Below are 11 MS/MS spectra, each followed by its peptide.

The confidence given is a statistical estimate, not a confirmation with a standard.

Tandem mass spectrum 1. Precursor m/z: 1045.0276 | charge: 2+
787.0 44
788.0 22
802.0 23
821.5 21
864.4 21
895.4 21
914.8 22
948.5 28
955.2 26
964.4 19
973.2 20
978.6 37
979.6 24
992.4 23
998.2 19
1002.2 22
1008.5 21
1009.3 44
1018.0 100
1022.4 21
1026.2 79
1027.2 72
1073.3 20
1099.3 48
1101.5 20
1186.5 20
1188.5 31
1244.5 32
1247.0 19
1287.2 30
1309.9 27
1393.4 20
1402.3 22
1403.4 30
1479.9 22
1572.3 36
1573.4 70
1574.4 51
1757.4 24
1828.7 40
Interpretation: KLSTPESTTQDVDGIALAQN at M+1
Est. probability: 85%
Mods: none; Monoisotopic mass: 2087.0382 Da; Order taken from the database: K1-T8, T9-Q10, G14-I15, A16-Q19
Peaks accounted for:
787.0 44 b15++
788.0 22 none
802.0 23 none
821.5 21 none
864.4 21 none
895.4 21 none
914.8 22 none
948.5 28 none
955.2 26 none
964.4 19 none
973.2 20 none
978.6 37 b19++
979.6 24 none
992.4 23 none
998.2 19 y10-NH3+
1002.2 22 none
1008.5 21 none
1009.3 44 none
1018.0 100 none
1022.4 21 none
1026.2 79 none
1027.2 72 none
1073.3 20 b10+
1099.3 48 none
1101.5 20 none
1186.5 20 none
1188.5 31 b11+
1244.5 32 y12+
1247.0 19 none
1287.2 30 b12+
1309.9 27 none
1393.4 20 none
1402.3 22 b13+
1403.4 30 none
1479.9 22 none
1572.3 36 b15+
1573.4 70 none
1574.4 51 none
1757.4 24 none
1828.7 40 none

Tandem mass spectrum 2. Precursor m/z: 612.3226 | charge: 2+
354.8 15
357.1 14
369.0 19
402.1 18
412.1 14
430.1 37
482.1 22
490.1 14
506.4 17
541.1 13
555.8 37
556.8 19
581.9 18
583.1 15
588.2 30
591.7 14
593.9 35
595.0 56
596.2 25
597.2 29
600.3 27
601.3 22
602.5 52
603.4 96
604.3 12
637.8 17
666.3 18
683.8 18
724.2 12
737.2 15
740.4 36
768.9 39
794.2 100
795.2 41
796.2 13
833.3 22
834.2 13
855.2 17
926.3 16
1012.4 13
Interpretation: DGSGIGAALLAAAH
Est. probability: 99%
Mods: none; Monoisotopic mass: 1222.6306 Da; Mass error: +0.0 ppm; Termini: one end was not made by the enzyme; Order taken from the database: D1-I5, A8-L9, A12-H14
Peaks accounted for:
354.8 15 none
357.1 14 none
369.0 19 y4+
402.1 18 a5+
412.1 14 b5-H2O+
430.1 37 b5+
482.1 22 y5+
490.1 14 none
506.4 17 none
541.1 13 none
555.8 37 none
556.8 19 none
581.9 18 none
583.1 15 none
588.2 30 none
591.7 14 none
593.9 35 none
595.0 56 none
596.2 25 none
597.2 29 none
600.3 27 none
601.3 22 none
602.5 52 none
603.4 96 prec-H2O++
604.3 12 none
637.8 17 none
666.3 18 y7+
683.8 18 none
724.2 12 b9-H2O+
737.2 15 y8+
740.4 36 none
768.9 39 none
794.2 100 y9+
795.2 41 y9+ isotope
796.2 13 none
833.3 22 none
834.2 13 none
855.2 17 b10+
926.3 16 b11+
1012.4 13 none

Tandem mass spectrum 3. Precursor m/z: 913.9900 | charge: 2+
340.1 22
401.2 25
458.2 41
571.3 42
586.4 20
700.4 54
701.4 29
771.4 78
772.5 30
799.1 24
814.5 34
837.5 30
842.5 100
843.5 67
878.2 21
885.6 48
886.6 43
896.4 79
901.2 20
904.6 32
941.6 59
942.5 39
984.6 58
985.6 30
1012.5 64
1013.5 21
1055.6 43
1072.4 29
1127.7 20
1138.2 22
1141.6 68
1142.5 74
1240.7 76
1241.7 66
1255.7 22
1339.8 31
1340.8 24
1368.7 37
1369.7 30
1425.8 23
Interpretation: FPLEVVEAVAAEIGPER at M+1
Est. probability: 99%
Mods: none; Monoisotopic mass: 1824.9622 Da; Order taken from the database: F1-E4, P15-R17
Peaks accounted for:
340.1 22 b3-H2O+
401.2 25 y3+
458.2 41 y4+
571.3 42 y5+
586.4 20 b5+
700.4 54 y6+
701.4 29 y6+ isotope
771.4 78 y7+
772.5 30 y7+ isotope
799.1 24 none
814.5 34 b7+
837.5 30 none
842.5 100 y8+
843.5 67 y8+ isotope
878.2 21 none
885.6 48 b8+
886.6 43 none
896.4 79 none
901.2 20 none
904.6 32 prec-H2O++
941.6 59 y9+
942.5 39 y9+ isotope
984.6 58 b9+
985.6 30 b9+ isotope
1012.5 64 y10+
1013.5 21 y10+ isotope
1055.6 43 b10+
1072.4 29 none
1127.7 20 none
1138.2 22 none
1141.6 68 y11+
1142.5 74 none
1240.7 76 y12+
1241.7 66 y12+ isotope
1255.7 22 b12+
1339.8 31 y13+
1340.8 24 y13+ isotope
1368.7 37 b13+
1369.7 30 b13+ isotope
1425.8 23 b14+

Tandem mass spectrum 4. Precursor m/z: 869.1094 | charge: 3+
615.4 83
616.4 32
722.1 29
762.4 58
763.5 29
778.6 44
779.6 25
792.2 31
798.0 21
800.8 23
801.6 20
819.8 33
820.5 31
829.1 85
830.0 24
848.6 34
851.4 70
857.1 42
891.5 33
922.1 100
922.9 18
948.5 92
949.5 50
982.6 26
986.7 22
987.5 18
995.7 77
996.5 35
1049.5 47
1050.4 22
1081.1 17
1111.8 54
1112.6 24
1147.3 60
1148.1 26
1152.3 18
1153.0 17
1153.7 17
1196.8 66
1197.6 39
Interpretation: VLVAGSNPHQFYELTGEFPTELR at M+1
Est. probability: 99%
Mods: none; Monoisotopic mass: 2603.3020 Da; Order taken from the database: V1-L2, G5-N7, P8-E13, P19-R23
Peaks accounted for:
615.4 83 y5+
616.4 32 y5+ isotope
722.1 29 b13++
762.4 58 y6+
763.5 29 y6+ isotope
778.6 44 b14++
779.6 25 none
792.2 31 none
798.0 21 y21+++
800.8 23 none
801.6 20 none
819.8 33 none
820.5 31 none
829.1 85 b15++
830.0 24 none
848.6 34 none
851.4 70 none
857.1 42 none
891.5 33 y7+
922.1 100 b17++
922.9 18 none
948.5 92 y8+
949.5 50 y8+ isotope
982.6 26 y16++
986.7 22 b18-H2O++
987.5 18 none
995.7 77 b18++
996.5 35 none
1049.5 47 y9+
1050.4 22 y9+ isotope
1081.1 17 none
1111.8 54 y19++
1112.6 24 none
1147.3 60 y20++
1148.1 26 none
1152.3 18 none
1153.0 17 none
1153.7 17 none
1196.8 66 y21++
1197.6 39 none

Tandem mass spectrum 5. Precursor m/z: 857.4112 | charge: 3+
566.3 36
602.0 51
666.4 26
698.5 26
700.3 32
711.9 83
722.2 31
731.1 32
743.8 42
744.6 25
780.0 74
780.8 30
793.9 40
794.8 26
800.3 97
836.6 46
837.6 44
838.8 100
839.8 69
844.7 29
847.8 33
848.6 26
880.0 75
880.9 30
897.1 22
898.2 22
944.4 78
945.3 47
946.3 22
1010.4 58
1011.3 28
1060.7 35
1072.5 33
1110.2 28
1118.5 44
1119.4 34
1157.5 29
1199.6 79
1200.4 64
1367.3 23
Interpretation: AVYDTMESIVQEAPHPSYVEFR at M+2
Est. probability: 99%
Mods: none; Monoisotopic mass: 2567.2002 Da; Order taken from the database: A1-V2, Y3-D4, T5-M6, S8-I9, V10-Q11, P14-P16, S17-R22
Peaks accounted for:
566.3 36 y9++
602.0 51 y10++
666.4 26 y11++
698.5 26 none
700.3 32 none
711.9 83 none
722.2 31 none
731.1 32 none
743.8 42 none
744.6 25 none
780.0 74 y13++
780.8 30 none
793.9 40 none
794.8 26 none
800.3 97 y6+
836.6 46 y14++ or b15++
837.6 44 none
838.8 100 none
839.8 69 none
844.7 29 none
847.8 33 none
848.6 26 none
880.0 75 y15++
880.9 30 none
897.1 22 none
898.2 22 none
944.4 78 y16++
945.3 47 none
946.3 22 none
1010.4 58 none
1011.3 28 none
1060.7 35 y18++
1072.5 33 none
1110.2 28 none
1118.5 44 none
1119.4 34 none
1157.5 29 none
1199.6 79 y20++
1200.4 64 none
1367.3 23 none

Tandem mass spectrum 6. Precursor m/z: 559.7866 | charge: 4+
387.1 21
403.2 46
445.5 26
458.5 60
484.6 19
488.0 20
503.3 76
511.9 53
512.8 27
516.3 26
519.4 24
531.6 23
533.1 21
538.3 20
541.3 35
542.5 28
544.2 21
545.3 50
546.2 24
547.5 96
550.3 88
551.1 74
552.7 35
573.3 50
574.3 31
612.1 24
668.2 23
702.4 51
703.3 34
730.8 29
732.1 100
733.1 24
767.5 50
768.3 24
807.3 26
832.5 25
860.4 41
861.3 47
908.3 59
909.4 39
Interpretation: ILASQSHHSSVWEAEGLDIR at M+1
Est. probability: 90%
Mods: none; Monoisotopic mass: 2234.1080 Da; Order taken from the database: I1-W12, D18-R20
Peaks accounted for:
387.1 21 none
403.2 46 y3+
445.5 26 b12+++
458.5 60 none
484.6 19 none
488.0 20 none
503.3 76 none
511.9 53 none
512.8 27 none
516.3 26 y4+
519.4 24 none
531.6 23 none
533.1 21 none
538.3 20 none
541.3 35 none
542.5 28 none
544.2 21 none
545.3 50 none
546.2 24 none
547.5 96 none
550.3 88 none
551.1 74 none
552.7 35 none
573.3 50 y5+
574.3 31 none
612.1 24 none
668.2 23 none
702.4 51 y6+
703.3 34 none
730.8 29 none
732.1 100 b13++
733.1 24 none
767.5 50 b14++
768.3 24 none
807.3 26 none
832.5 25 none
860.4 41 b16++
861.3 47 none
908.3 59 none
909.4 39 none

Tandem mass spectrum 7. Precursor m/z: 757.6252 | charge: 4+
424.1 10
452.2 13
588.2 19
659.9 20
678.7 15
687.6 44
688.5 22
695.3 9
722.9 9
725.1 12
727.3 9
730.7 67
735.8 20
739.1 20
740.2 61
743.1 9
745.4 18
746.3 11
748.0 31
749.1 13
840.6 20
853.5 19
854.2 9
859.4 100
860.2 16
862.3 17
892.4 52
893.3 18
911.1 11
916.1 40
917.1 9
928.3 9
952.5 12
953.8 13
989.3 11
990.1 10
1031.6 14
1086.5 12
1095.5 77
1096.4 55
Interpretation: APIAVGDTLPDGTLSHFDSNDALQHVSIH
Est. probability: 90%
Mods: none; Monoisotopic mass: 3026.4734 Da; Mass error: -0.6 ppm; Termini: one end was not made by the enzyme; Order taken from the database: A1-I3, D7-L9, P10-D11, G12-L14, S15-H29
Peaks accounted for:
424.1 10 none
452.2 13 b5+
588.2 19 none
659.9 20 none
678.7 15 none
687.6 44 none
688.5 22 none
695.3 9 none
722.9 9 none
725.1 12 none
727.3 9 none
730.7 67 y20+++
735.8 20 none
739.1 20 none
740.2 61 none
743.1 9 none
745.4 18 none
746.3 11 none
748.0 31 none
749.1 13 none
840.6 20 y23+++
853.5 19 none
854.2 9 y15++
859.4 100 y24+++
860.2 16 none
862.3 17 none
892.4 52 y25+++
893.3 18 none
911.1 11 none
916.1 40 y26+++
917.1 9 none
928.3 9 none
952.5 12 none
953.8 13 none
989.3 11 y18++
990.1 10 none
1031.6 14 none
1086.5 12 none
1095.5 77 y20++
1096.4 55 none

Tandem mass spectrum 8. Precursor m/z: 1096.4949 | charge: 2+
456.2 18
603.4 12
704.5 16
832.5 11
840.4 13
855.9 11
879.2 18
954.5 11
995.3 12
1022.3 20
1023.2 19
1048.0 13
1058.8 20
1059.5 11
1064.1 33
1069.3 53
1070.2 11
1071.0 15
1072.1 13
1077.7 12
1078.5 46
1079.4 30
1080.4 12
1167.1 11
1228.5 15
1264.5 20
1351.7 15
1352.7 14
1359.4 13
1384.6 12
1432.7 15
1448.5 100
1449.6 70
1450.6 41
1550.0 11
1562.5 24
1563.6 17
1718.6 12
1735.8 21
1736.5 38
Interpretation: IAVTDENPSWDMQTM[Oxidation]PSPR at M+1
Est. probability: 99%
Mods: oxidation on M15; Monoisotopic mass: 2189.9722 Da; Order taken from the database: I1-V3, T4-E6, P16-R19
Peaks accounted for:
456.2 18 y4+
603.4 12 y5+
704.5 16 y6+
832.5 11 y7+
840.4 13 b8+
855.9 11 none
879.2 18 none
954.5 11 y16++
995.3 12 none
1022.3 20 none
1023.2 19 none
1048.0 13 none
1058.8 20 none
1059.5 11 none
1064.1 33 none
1069.3 53 none
1070.2 11 none
1071.0 15 none
1072.1 13 none
1077.7 12 none
1078.5 46 y9+
1079.4 30 y9+ isotope
1080.4 12 none
1167.1 11 none
1228.5 15 b11+
1264.5 20 y10+
1351.7 15 y11+
1352.7 14 y11+ isotope
1359.4 13 b12+
1384.6 12 none
1432.7 15 none
1448.5 100 y12+
1449.6 70 y12+ isotope
1450.6 41 none
1550.0 11 none
1562.5 24 y13+
1563.6 17 y13+ isotope
1718.6 12 b15-NH3+
1735.8 21 b15+
1736.5 38 none

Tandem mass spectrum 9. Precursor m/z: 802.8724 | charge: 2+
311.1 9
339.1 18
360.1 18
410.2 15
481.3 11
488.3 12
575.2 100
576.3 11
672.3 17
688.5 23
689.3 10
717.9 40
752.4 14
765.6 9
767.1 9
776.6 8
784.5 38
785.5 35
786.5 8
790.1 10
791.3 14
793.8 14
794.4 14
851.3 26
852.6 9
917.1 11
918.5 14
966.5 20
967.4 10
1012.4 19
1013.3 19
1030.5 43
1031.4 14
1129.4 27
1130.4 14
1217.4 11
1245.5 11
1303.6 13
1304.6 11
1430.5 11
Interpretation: AVMSSYDYISQGQR
Est. probability: 99%
Mods: none; Monoisotopic mass: 1603.7301 Da; Mass error: +0.1 ppm; Termini: one end was not made by the enzyme; Order taken from the database: A1-V2, G12-Q13
Peaks accounted for:
311.1 9 none
339.1 18 none
360.1 18 y3+
410.2 15 none
481.3 11 none
488.3 12 y4+
575.2 100 y5+
576.3 11 y5+ isotope
672.3 17 none
688.5 23 y6+
689.3 10 y6+ isotope
717.9 40 y12++
752.4 14 none
765.6 9 none
767.1 9 none
776.6 8 none
784.5 38 none
785.5 35 none
786.5 8 none
790.1 10 none
791.3 14 none
793.8 14 prec-H2O++
794.4 14 none
851.3 26 y7+
852.6 9 none
917.1 11 b8+
918.5 14 none
966.5 20 y8+
967.4 10 y8+ isotope
1012.4 19 b9-H2O+
1013.3 19 none
1030.5 43 b9+
1031.4 14 b9+ isotope
1129.4 27 y9+
1130.4 14 y9+ isotope
1217.4 11 none
1245.5 11 b11+
1303.6 13 y11+
1304.6 11 y11+ isotope
1430.5 11 b13+

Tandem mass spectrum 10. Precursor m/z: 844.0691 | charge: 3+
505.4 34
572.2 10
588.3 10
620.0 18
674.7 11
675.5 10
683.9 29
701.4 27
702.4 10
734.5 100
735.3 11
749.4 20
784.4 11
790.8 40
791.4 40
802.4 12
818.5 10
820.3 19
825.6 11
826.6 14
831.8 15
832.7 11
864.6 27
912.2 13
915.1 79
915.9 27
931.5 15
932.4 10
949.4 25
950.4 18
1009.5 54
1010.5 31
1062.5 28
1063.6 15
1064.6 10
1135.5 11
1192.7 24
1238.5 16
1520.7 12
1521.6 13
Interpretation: ISEEEITFLTQGGDPYSDESALK at M+1
Est. probability: 90%
Mods: none; Monoisotopic mass: 2528.1806 Da; Order taken from the database: I1-E5, G12-D14, P15-Y16, S17-K23
Peaks accounted for:
505.4 34 y9++
572.2 10 none
588.3 10 b5+
620.0 18 y12++
674.7 11 b12++ or y13-H2O++
675.5 10 none
683.9 29 y13++
701.4 27 b6+
702.4 10 b6+ isotope
734.5 100 y14++
735.3 11 none
749.4 20 y7+
784.4 11 b7-H2O+
790.8 40 y15++
791.4 40 none
802.4 12 b7+
818.5 10 none
820.3 19 none
825.6 11 none
826.6 14 none
831.8 15 none
832.7 11 none
864.6 27 y16++
912.2 13 none
915.1 79 y17++
915.9 27 none
931.5 15 b8-H2O+
932.4 10 b8-H2O+ isotope
949.4 25 b8+
950.4 18 b8+ isotope
1009.5 54 y9+
1010.5 31 y9+ isotope
1062.5 28 b9+
1063.6 15 b9+ isotope
1064.6 10 none
1135.5 11 b21++ or a10+
1192.7 24 none
1238.5 16 y12+
1520.7 12 b14+
1521.6 13 b14+ isotope

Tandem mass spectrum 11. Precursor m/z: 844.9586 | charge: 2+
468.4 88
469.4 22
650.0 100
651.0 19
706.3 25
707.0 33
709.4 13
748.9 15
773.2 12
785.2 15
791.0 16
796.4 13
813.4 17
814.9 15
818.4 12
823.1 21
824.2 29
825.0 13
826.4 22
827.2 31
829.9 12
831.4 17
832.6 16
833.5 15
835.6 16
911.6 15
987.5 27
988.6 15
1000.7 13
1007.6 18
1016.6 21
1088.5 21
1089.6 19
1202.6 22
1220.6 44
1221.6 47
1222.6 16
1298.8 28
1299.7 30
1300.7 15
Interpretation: FELPLTYDLQPPVR at M+1
Est. probability: 99%
Mods: none; Monoisotopic mass: 1686.8981 Da; Order taken from the database: F1-E2, P4-L5, Y7-D8, L9-Q10, P11-R14
Peaks accounted for:
468.4 88 y4+
469.4 22 y4+ isotope
650.0 100 y11++
651.0 19 none
706.3 25 y12++
707.0 33 none
709.4 13 y6+
748.9 15 none
773.2 12 none
785.2 15 none
791.0 16 none
796.4 13 none
813.4 17 none
814.9 15 none
818.4 12 none
823.1 21 none
824.2 29 none
825.0 13 none
826.4 22 none
827.2 31 none
829.9 12 none
831.4 17 none
832.6 16 none
833.5 15 none
835.6 16 prec-H2O++
911.6 15 none
987.5 27 y8+
988.6 15 y8+ isotope
1000.7 13 none
1007.6 18 none
1016.6 21 none
1088.5 21 y9+
1089.6 19 none
1202.6 22 b10-H2O+
1220.6 44 b10+
1221.6 47 none
1222.6 16 none
1298.8 28 y11+
1299.7 30 b11-H2O+
1300.7 15 b11-H2O+ isotope

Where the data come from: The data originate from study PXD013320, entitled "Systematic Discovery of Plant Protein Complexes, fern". Species sampled: Ceratopteris richardii. Digestion was done with trypsin. Note that the instrument was Orbitrap Fusion. MS2 resolution: low (0.5 m/z tolerance).